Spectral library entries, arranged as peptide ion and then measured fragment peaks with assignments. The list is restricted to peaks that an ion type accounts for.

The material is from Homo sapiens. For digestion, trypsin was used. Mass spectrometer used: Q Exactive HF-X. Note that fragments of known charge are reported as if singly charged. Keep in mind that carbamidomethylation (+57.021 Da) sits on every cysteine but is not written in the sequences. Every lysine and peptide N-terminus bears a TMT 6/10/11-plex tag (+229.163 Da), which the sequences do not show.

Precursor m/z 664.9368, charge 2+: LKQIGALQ
998.680 (100) (b5)
1069.717 (74) (b6)
1041.722 (66) (a6)
230.171 (62) (whole tag)
828.573 (53) (b3)
147.077 (35) (y1)
913.663 (33) (a4)
941.657 (29) (b4)
800.579 (26) (a3)
1328.871 (23) (precursor)
700.514 (20) (b2)
1154.806 (16) (a7)
1182.801 (14) (b7)
343.255 (10) (b1)
260.161 (10) (y2)
315.260 (8) (a1)
672.519 (8) (a2)
101.071 (4) (imm(Q))
242.151 (4) (y2-H2O)
970.684 (3) (a5)
986.623 (3) (y7)
243.135 (3) (y2-NH3)
Reliability: confident, 99%

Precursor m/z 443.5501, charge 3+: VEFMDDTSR
458.283 (100) (b2)
230.171 (77) (whole tag)
120.081 (47) (imm(F))
104.053 (38) (imm(M))
363.200 (37) (y3)
605.351 (33) (b3)
175.119 (32) (y1)
329.240 (31) (b1)
593.254 (30) (y5)
577.356 (24) (a3)
430.288 (19) (a2)
478.227 (19) (y4)
301.245 (16) (a1)
158.093 (14) (y1-NH3)
102.055 (14) (imm(E))
262.152 (10) (y2)
245.125 (8) (y2-NH3)
112.087 (6) (imm(R-NH3))
575.244 (5) (y5-H2O)
231.062 (4) (internal DD)
345.189 (4) (y3-H2O)
724.295 (4) (y6)
460.216 (4) (y4-H2O)
189.087 (3) (internal TS)
Reliability: confident, 99%

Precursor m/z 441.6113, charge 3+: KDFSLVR
230.171 (100) (whole tag)
175.119 (41) (y1)
936.557 (40) (b4)
1322.822 (39) (precursor)
702.456 (30) (b2)
1021.646 (24) (a5)
908.562 (19) (a4)
621.373 (17) (y5)
1049.641 (14) (b5)
849.525 (11) (b3)
158.093 (7) (y1-NH3)
120.081 (5) (imm(F))
257.161 (4) (y2-NH3)
918.546 (4) (b4-H2O)
736.400 (4) (y6)
474.305 (3) (y4)
112.087 (3) (imm(R-NH3))
Reliability: confident, 99%

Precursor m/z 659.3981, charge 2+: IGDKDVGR
1317.792 (100) (precursor)
230.171 (34) (whole tag)
331.210 (33) (y3)
987.590 (20) (b5)
803.496 (14) (y5)
175.119 (13) (y1)
515.304 (10) (b3)
975.544 (4) (y7)
343.255 (4) (b1)
650.394 (3) (precursor-H2O 2+)
112.087 (3) (imm(R-NH3))
315.260 (3) (a1)
158.093 (3) (y1-NH3)
232.141 (2) (y2)
215.114 (2) (y2-NH3)
543.833 (2) (b6 2+)
446.236 (1) (y4)
314.182 (1) (y3-NH3)
572.348 (1) (b7 2+)
429.210 (1) (y4-NH3)
786.469 (1) (y5-NH3)
Reliability: confident, 99%

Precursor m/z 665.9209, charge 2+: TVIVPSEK
230.171 (100) (whole tag)
689.405 (79) (y4)
1330.838 (67) (precursor)
543.372 (50) (b3)
430.288 (42) (b2)
642.441 (33) (b4)
331.219 (30) (b1)
376.277 (24) (y1)
788.474 (17) (y5)
402.293 (9) (a2)
515.377 (8) (a3)
901.558 (7) (y6)
303.224 (6) (a1)
505.320 (6) (y2)
1000.627 (5) (y7)
102.055 (5) (imm(E))
412.277 (4) (b2-H2O)
592.353 (4) (y3)
614.447 (4) (a4)
671.393 (3) (y4-H2O)
213.160 (2) (internal VI)
Reliability: confident, 99%